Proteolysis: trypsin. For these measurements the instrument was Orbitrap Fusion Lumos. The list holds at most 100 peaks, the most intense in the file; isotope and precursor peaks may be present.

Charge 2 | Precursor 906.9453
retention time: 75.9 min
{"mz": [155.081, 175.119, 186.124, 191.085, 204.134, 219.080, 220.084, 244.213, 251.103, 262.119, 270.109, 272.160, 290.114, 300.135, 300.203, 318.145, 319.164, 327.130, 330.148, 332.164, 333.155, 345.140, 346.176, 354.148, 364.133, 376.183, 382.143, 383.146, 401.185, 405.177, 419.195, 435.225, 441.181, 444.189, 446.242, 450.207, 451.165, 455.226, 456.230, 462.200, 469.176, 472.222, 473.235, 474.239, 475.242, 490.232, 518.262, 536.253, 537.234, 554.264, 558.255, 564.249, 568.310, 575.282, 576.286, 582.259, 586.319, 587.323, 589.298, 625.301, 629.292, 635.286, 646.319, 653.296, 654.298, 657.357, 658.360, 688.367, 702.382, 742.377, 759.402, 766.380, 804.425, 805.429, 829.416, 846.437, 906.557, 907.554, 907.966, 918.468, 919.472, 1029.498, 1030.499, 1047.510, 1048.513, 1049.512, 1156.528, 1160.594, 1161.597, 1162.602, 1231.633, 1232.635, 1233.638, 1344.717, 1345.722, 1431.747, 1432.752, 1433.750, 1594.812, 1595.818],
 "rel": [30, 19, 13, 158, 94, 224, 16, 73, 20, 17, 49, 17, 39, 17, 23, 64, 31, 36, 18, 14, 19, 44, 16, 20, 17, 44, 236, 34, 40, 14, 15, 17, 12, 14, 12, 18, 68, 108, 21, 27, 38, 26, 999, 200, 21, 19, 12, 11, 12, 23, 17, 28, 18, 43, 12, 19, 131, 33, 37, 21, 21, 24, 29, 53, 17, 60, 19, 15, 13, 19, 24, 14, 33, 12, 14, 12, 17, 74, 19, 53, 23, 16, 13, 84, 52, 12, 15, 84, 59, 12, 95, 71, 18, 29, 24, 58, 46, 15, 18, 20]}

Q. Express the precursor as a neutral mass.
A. The expression (m/z − 1.00728) × 2 evaluates to 1811.876 Da.

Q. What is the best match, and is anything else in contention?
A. M[Oxidation]AYSLAIENFALPGDGK (99%)

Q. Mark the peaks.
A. y5 473.24; b3 382.14; b2 219.08; y5 isotope 474.24; a2 191.09; y6 586.32; y5-H2O 455.23; y12 1231.63; y2 204.13; y11 1160.59; y10 1047.51; y12 isotope 1232.64; b4-H2O 451.17; b3-CH4SO 318.15; y7 657.36; y11 isotope 1161.60; y14 1431.75; y9 918.47; b6 653.30; y10 isotope 1048.51; int(PGD) 270.11; y14 isotope 1432.75; y4 376.18; b4 469.18; b6-CH4SO 589.30; int(PGDG) 327.13; b3 isotope 383.15; y6 isotope 587.32; y8 804.43; y3 319.16; b2-CH4SO 155.08; y13 1344.72; b5-H2O 564.25; int(ENFA) 462.20; y13 isotope 1345.72; b6-H2O 635.29; y9 isotope 919.47; a5 554.26; y5-H2O isotope 456.23; y5 2nd isotope 475.24; a6 625.30; y15 isotope 1595.82; int(YS) 251.10; a3 354.15; b5 582.26; y7 isotope 658.36; int(NFA) 333.16; y15 1594.81; y6-H2O 568.31; y12 2nd isotope 1233.64; int(AYSL) 435.23; b6 isotope 654.30; int(SLA) 272.16; int(NF) 262.12; b3-H2O 364.13; y10-H2O 1029.50; b2 isotope 220.08; b10 1156.53; y14 2nd isotope 1433.75; b7 766.38; b4-CH4SO 405.18; y10-H2O isotope 1030.50; b7-CH4SO 702.38; y2-H2O 186.12; y10 2nd isotope 1049.51; int(NFAL) 446.24; a4 441.18; y11 2nd isotope 1162.60; b5-CH4SO 518.26; y8 isotope 805.43